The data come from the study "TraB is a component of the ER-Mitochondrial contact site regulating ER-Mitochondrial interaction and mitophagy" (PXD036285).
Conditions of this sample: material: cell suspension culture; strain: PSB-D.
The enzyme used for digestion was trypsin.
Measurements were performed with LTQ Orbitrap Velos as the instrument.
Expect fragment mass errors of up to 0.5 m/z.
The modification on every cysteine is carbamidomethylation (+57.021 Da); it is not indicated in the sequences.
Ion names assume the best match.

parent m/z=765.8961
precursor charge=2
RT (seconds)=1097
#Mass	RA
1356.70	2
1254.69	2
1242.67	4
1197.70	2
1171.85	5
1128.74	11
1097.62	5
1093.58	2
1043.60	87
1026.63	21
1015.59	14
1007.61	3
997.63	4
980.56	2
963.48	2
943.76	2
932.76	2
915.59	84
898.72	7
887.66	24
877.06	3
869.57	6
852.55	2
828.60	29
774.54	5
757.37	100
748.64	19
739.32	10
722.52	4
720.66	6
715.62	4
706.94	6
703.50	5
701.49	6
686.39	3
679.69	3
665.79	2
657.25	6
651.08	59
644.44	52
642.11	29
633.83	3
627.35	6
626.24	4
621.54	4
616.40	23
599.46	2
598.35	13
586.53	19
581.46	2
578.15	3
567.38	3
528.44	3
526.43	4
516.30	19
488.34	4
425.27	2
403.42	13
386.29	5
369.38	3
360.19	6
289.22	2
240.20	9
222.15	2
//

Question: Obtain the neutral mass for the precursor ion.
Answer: Take the m/z, subtract 1.00728, multiply what remains by 2, and you get 1529.778 Da.

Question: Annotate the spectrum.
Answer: 289.22: y_2 +NR, 403.42: y_3 +N, 516.30: y_4 +L, 644.44: y_5 +Q, 828.60: y_7 +AI, 915.59: y_8 +S, 1043.60: y_9 +Q, 1171.85: y_10 +K, 586.53: y_10++, 651.08: y_11++ +E, 715.62: y_12++ +E, 360.19: b_3 +TEE, 488.34: b_4 +K, 616.40: b_5 +Q, 703.50: b_6 +S, 774.54: b_7 +A, 887.66: b_8 +I, 1015.59: b_9 +Q, 1128.74: b_10 +L, 1242.67: b_11 +N, 1356.70: b_12 +N, 386.29: y_3-NH3, 627.35: y_5-NH3, 1026.63: y_9-NH3, 642.11: y_11-H2O++, 598.35: b_5-H2O, 686.39: b_6-NH3, 869.57: b_8-H2O, 997.63: b_9-H2O

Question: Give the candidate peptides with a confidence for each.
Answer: TEEKQSAIQLNNR, probability 0.99

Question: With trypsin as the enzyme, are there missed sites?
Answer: The sequence shows 1: after K4.

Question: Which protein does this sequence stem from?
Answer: Vesicle-associated protein 1-1 (PVA11, Q8VZ95), residues 202 to 214 (other genes whose proteins hold it: 2).

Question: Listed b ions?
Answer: b3, b4, b5, b6, b7, b8, b9, b10, b11 and b12.

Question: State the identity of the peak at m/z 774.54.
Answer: m/z 774.54 is due to b_7, that is, the first 7 residues (TEEKQSA), charge 1+.